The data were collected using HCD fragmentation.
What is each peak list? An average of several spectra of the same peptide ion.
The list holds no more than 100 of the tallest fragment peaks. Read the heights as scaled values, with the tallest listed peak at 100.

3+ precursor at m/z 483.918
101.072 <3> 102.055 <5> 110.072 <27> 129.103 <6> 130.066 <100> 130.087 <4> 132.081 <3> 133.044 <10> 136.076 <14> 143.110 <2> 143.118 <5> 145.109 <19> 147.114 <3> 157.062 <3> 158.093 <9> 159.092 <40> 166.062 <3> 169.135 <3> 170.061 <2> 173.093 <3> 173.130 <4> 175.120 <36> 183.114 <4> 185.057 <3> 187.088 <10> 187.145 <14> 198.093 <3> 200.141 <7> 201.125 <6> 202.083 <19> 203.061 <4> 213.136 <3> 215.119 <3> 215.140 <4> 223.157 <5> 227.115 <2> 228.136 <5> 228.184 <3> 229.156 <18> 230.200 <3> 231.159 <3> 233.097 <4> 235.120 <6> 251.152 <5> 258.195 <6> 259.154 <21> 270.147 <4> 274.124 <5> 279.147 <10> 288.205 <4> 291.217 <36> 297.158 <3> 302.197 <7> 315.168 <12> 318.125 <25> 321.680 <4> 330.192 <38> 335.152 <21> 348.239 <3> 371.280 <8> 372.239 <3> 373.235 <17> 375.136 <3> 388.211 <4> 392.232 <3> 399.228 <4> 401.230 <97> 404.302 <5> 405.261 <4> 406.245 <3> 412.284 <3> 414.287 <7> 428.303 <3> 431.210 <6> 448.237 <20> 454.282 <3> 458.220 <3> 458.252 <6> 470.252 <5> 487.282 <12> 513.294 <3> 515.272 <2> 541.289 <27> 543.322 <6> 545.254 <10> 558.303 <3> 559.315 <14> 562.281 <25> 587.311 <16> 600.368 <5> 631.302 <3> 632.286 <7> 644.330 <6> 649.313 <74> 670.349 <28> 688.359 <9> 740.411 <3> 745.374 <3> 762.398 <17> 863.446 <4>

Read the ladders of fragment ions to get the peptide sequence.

The precursor's neutral mass is 1448.732 Da, given m/z 483.918 and charge 3+.

y ladder, starting at 19.018 for water plus a proton, read from the C-terminus:
y1 175.120: +156.102 = R
y ion 335.152: +160.032 = possibly C + G
y ion 448.237: +113.085 = L/I
y ion 562.281: +114.044 = N
y ion 649.313: +87.032 = S
y ion 762.398: +113.085 = L/I
y ion 863.446: +101.048 = T
Subtract the last y ion from the whole peptide (MH+): 586.29 = an unassigned stretch

The b ions, taken from the N-terminus, build up from a proton (1.007):
b1 259.154: +258.147 = N with the terminal +144.10
b2 330.192: +71.038 = A
b3 401.230: +71.038 = A
b4 587.311: +186.081 = W
b5 688.359: +101.048 = T

Partial sequence: [iTRAQ4plex]-NAAWTLSNL[160.032]R. Mass does not tell L from I, so L stands for either.

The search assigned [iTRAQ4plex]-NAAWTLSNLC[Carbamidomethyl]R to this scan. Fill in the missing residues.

160.032: C[Carbamidomethyl], 160.031 by calculation
Its calculated mass is 1448.732 Da, and the precursor gives 1448.732.

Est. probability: 0.99
Assignments:
133.044	immonium C(cam)
145.109	whole tag
158.093	y1-17
159.092	immonium W
173.130	int LS-28
175.120	y1
183.114	int LS-18
187.145	int TL-28
200.141	int NL-28
201.125	int LS
202.083	int SN
215.140	int TL
228.136	int NL
231.159	a1
259.154	b1
274.124	int LC[Carbamidomethyl]
297.158	int LSN-18
302.197	a2
315.168	int LSN
318.125	y2-17
330.192	b2
335.152	y2
373.235	a3
401.230	b3
431.210	y3-17
448.237	y3
545.254	y4-17
559.315	a4
562.281	y4
587.311	b4
631.302	y5-18
632.286	y5-17
649.313	y5
670.349	b5-18
688.359	b5
745.374	y6-17
762.398	y6
863.446	y7